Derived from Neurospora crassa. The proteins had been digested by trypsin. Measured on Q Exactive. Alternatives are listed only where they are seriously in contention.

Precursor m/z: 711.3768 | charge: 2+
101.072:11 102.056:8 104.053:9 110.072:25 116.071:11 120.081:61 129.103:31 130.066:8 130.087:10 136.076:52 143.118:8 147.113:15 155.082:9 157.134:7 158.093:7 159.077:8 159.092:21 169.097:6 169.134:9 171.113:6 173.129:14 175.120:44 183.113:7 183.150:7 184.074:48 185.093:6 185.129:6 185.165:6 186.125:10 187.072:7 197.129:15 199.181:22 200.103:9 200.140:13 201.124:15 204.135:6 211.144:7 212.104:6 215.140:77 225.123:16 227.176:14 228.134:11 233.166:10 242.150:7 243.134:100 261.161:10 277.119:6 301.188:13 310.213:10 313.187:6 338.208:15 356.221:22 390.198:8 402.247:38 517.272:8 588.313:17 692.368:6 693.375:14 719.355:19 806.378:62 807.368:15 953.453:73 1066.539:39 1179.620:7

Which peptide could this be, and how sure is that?
ELILFSMADNIR 99%

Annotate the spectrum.
102.056 is a1+; 104.053 is immonium M; 120.081 is immonium F; 158.093 is y1-NH3+; 159.077 is internal AD-CO; 175.120 is y1+; 187.072 is internal AD; 199.181 is internal LI-CO; 200.140 is internal NI-CO; 215.140 is a2+; 225.123 is b2-H2O+; 227.176 is internal LI; 228.134 is internal NI; 233.166 is internal LF-CO; 243.134 is b2+; 261.161 is internal LF; 338.208 is b3-H2O+; 356.221 is b3+; 402.247 is y3+; 517.272 is y4+; 588.313 is y5+; 719.355 is y6+; 806.378 is y7+; 953.453 is y8+; 1066.539 is y9+; 1179.620 is y10+

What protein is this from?
DNA topoisomerase 2 (NCU06338, V5IMJ3), residues 873 to 884.

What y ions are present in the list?
y1, y3, y4, y5, y6, y7, y8, y9 and y10.

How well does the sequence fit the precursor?
We calculate m/z 711.3765, so the error is +0.4 ppm.

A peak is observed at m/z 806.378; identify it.
The peak at m/z 806.378 belongs to y7+, i.e. the last 7 residues (SMADNIR), charge 1+.